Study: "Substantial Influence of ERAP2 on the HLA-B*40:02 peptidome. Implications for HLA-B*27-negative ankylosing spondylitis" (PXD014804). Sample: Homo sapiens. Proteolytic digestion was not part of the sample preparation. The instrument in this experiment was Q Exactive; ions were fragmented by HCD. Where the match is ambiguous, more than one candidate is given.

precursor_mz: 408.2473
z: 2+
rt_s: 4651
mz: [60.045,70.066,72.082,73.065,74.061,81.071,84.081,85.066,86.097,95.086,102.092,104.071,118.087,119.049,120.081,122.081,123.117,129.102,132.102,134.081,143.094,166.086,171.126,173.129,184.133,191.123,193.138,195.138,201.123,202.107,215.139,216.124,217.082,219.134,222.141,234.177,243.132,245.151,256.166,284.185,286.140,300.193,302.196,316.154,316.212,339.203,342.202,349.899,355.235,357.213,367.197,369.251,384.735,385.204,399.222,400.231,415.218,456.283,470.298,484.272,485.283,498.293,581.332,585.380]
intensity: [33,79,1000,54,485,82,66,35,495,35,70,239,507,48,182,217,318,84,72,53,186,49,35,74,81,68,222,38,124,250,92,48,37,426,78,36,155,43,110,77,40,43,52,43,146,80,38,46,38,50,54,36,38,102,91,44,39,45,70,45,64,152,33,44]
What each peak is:
118.087: y1
219.134: y2
243.132: b2
342.202: b3
399.222: b4
498.293: b5
201.123: y2-H2O
300.193: y3-H2O
456.283: y5-H2O
215.139: a2
470.298: a5
256.166: int VGV
286.140: int EVG
355.235: int VGVV
357.213: int GVVT
72.082: imm. V
74.061: imm. T
86.097: imm. L/I
Putative peptide: IEVGVVTV (0.99)
Modifications: none
Elemental formula: C37H66N8O12
Precursor error: +0.0 ppm
Explained intensity: 51%
Backbone bonds with an ion: 6 of 7
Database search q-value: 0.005
Species: Homo sapiens
Residues the ladder does not order: I1-E2